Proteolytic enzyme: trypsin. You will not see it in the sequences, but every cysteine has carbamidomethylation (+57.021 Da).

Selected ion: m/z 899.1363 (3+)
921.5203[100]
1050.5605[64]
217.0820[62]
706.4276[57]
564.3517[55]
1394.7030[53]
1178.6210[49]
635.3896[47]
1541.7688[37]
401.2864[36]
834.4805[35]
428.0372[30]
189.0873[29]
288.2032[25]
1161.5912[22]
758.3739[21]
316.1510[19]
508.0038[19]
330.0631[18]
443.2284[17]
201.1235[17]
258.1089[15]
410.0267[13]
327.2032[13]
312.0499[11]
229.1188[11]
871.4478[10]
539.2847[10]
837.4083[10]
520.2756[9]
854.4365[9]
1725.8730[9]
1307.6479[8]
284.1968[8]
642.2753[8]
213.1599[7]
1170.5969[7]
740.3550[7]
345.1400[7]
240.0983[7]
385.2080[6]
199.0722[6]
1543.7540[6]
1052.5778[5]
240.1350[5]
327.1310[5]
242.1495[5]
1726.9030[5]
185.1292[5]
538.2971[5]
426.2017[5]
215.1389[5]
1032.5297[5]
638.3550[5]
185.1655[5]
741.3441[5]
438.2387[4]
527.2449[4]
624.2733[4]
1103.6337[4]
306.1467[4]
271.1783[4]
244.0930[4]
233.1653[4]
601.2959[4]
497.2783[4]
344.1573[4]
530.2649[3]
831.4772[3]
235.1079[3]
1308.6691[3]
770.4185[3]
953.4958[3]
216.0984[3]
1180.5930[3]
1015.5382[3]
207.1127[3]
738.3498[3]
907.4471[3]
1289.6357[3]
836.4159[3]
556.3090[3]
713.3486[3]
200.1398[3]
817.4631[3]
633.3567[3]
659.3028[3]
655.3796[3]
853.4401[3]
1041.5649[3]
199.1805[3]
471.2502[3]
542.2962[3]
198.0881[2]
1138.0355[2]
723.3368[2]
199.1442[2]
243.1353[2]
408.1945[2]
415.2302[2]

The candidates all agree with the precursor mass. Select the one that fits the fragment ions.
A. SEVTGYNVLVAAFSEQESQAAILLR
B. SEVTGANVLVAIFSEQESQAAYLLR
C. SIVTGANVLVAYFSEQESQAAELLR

Option B.

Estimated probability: 0.99
Peak labels:
m/z 288.2032: y(2)
m/z 401.2864: y(3)
m/z 564.3517: y(4)
m/z 635.3896: y(5)
m/z 706.4276: y(6)
m/z 834.4805: y(7)
m/z 921.5203: y(8)
m/z 1050.5605: y(9)
m/z 1178.6210: y(10)
m/z 1307.6479: y(11)
m/z 1394.7030: y(12)
m/z 1541.7688: y(13)
m/z 1725.8730: y(15)
m/z 217.0820: b(2)
m/z 316.1510: b(3)
m/z 659.3028: b(7)
m/z 758.3739: b(8)
m/z 871.4478: b(9)
m/z 1041.5649: b(11)
m/z 271.1783: y(2)-NH3
m/z 817.4631: y(7)-NH3
m/z 1161.5912: y(10)-NH3
m/z 1289.6357: y(11)-H2O
m/z 199.0722: b(2)-H2O
m/z 527.2449: b(6)-H2O
m/z 642.2753: b(7)-NH3
m/z 740.3550: b(8)-H2O
m/z 741.3441: b(8)-NH3
m/z 853.4401: b(9)-H2O
m/z 854.4365: b(9)-NH3
m/z 953.4958: b(10)-NH3
m/z 189.0873: a(2)
m/z 185.1292: internal-AI
m/z 185.1655: internal-VL-CO
m/z 198.0881: internal-SQ-H2O
m/z 201.1235: internal-VT
m/z 207.1127: internal-FS-CO
m/z 213.1599: internal-VL
m/z 216.0984: internal-SQ
m/z 229.1188: internal-EV
m/z 235.1079: internal-FS
m/z 240.0983: internal-EQ-H2O
m/z 258.1089: internal-EQ
m/z 284.1968: internal-LVA
m/z 306.1467: internal-AAY
m/z 327.1310: internal-SEQ-H2O
m/z 327.2032: internal-NVL
m/z 344.1573: internal-TGAN
m/z 345.1400: internal-SEQ